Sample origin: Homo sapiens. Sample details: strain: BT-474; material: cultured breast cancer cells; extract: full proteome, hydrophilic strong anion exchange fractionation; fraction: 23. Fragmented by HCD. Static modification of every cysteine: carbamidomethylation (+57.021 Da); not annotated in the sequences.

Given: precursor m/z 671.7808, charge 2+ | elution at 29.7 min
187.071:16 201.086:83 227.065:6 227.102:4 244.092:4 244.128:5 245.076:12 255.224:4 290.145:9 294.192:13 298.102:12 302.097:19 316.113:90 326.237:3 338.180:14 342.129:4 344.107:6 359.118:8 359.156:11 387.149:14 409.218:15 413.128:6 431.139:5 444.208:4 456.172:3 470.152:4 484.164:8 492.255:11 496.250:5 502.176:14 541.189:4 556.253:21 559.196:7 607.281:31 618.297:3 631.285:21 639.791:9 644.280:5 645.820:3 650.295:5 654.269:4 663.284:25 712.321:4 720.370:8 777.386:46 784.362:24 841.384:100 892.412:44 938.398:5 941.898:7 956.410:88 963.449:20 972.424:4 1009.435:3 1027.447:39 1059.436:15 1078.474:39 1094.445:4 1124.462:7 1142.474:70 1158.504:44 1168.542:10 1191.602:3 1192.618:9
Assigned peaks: int(DA) = 187.071, b2 = 201.086, int(ED-H2O) = 227.065, int(ADG) = 244.092, int(ED) = 245.076, b3-H2O = 298.102, int(DAD) = 302.097, b3 = 316.113, y2 = 338.180, int(DADG) = 359.118, a4 = 359.156, b4 = 387.149, y3 = 409.218, int(EDAD) = 431.139, b5-H2O = 484.164, y4-CH4SO = 492.255, b5 = 502.176, b6-H2O = 541.189, y4 = 556.253, b6 = 559.196, y5-CH4SO = 607.281, b7-H2O = 654.269, y6-CH4SO = 720.370, y7-CH4SO = 777.386, y6 = 784.362, y7 = 841.384, y8-CH4SO = 892.412, y8-H2O = 938.398, y8 = 956.410, y9-CH4SO = 963.449, y9-H2O = 1009.435, y9 = 1027.447, y10-CH4SO = 1078.474, y10-H2O = 1124.462, y10 = 1142.474
Best match: AEDADGIDM[Oxidation]AYR
Probability correct: 99%
Other contenders: nothing close
Modified residues: oxidation on M9
Molecular formula: C54H83N15O23S
Error: -2.7 ppm
Protein: Alanine--tRNA ligase, cytoplasmic (AARS1, P49588)
Protein positions: 285-296
Organism: Homo sapiens
Stretches of unproven order: A1-E2, I7-D8, Y11-R12